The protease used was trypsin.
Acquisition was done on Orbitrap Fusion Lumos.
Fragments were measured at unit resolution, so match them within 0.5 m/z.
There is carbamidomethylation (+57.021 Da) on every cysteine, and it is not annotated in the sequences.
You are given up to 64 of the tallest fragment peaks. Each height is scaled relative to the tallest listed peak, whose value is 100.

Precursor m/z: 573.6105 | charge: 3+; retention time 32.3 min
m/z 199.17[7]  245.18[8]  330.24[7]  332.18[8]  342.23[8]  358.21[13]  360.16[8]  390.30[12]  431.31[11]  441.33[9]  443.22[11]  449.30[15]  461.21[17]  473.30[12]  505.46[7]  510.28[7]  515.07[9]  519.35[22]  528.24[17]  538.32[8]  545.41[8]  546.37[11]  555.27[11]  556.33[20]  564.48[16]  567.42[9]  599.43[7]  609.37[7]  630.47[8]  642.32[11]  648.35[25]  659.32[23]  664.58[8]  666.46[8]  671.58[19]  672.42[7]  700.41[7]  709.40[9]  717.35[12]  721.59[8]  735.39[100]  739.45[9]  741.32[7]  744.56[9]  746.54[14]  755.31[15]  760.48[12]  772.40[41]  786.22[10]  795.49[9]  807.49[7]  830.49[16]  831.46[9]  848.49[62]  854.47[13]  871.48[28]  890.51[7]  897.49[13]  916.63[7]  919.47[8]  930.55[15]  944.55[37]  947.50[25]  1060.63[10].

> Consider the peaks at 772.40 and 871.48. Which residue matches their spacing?
The difference is 99.08, which corresponds to valine (V), residue mass 99.07.

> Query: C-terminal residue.
R (arginine).

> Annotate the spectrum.
390.30 -> y3+; 519.35 -> y4+; 648.35 -> y5+; 735.39 -> y6+; 848.49 -> y7+; 947.50 -> y8+; 1060.63 -> y9+; 431.31 -> b4+; 528.24 -> b5+; 659.32 -> b6+; 772.40 -> b7+; 871.48 -> b8+; 630.47 -> y5-H2O+; 717.35 -> y6-H2O+; 830.49 -> y7-H2O+; 930.55 -> y8-NH3+; 510.28 -> b5-H2O+; 642.32 -> b6-NH3+; 831.46 -> y7-H2O+ iso1

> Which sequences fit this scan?
MGNQPMIVLSEESQR
P(correct): 99%
Also possible: none

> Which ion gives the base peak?
m/z 735.39 is due to y6+, that is, the last 6 residues (SEESQR), charge 1+.

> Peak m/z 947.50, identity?
The peak at m/z 947.50 belongs to y8+, i.e. the last 8 residues (VLSEESQR), charge 1+.